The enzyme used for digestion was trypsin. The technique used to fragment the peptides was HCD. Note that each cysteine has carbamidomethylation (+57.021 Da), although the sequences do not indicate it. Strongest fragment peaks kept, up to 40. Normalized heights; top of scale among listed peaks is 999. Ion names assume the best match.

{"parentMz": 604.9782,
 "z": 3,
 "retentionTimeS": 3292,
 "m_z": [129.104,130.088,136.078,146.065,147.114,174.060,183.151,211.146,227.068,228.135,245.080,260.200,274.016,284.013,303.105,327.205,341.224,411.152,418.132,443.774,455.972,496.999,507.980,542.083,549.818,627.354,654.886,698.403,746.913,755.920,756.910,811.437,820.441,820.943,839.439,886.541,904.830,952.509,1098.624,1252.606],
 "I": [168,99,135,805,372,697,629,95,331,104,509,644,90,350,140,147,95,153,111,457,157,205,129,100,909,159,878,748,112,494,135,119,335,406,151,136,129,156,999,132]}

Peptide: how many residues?
15 residues long.

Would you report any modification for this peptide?
Yes; acetylation on the N-terminus.

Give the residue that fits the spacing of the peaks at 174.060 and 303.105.
The two peaks differ by 129.045; this matches glutamate (E), residue mass 129.043.

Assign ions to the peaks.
{"y1 +K": 147.11, "y2 +L": 260.20, "y7": 886.54, "y7(2+)": 443.77, "y9 +PD": 1098.62, "y9(2+)": 549.82, "y11(2+) +PL": 654.89, "y12(2+) +S": 698.40, "y13(2+) +D": 755.92, "y14(2+) +E": 820.44, "b1 +[Acetyl]-M": 174.06, "b2 +E": 303.11, "b3 +D": 418.13, "y1-H2O": 129.10, "y1-NH3": 130.09, "y13-H2O(2+)": 746.91, "y14-H2O(2+)": 811.44, "a1": 146.07, "int PL-CO": 183.15, "int PL": 211.15, "int ED-H2O": 227.07, "int ED": 245.08, "y14(2+) 13C": 820.94}

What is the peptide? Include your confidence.
[Acetyl]-MEDSPLPDLRDIELK, 99%

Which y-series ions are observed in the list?
y1, y2, y7, y9, y11, y12, y13 and y14.

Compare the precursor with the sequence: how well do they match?
Error in ppm: +8.4 (calculated m/z 604.9731).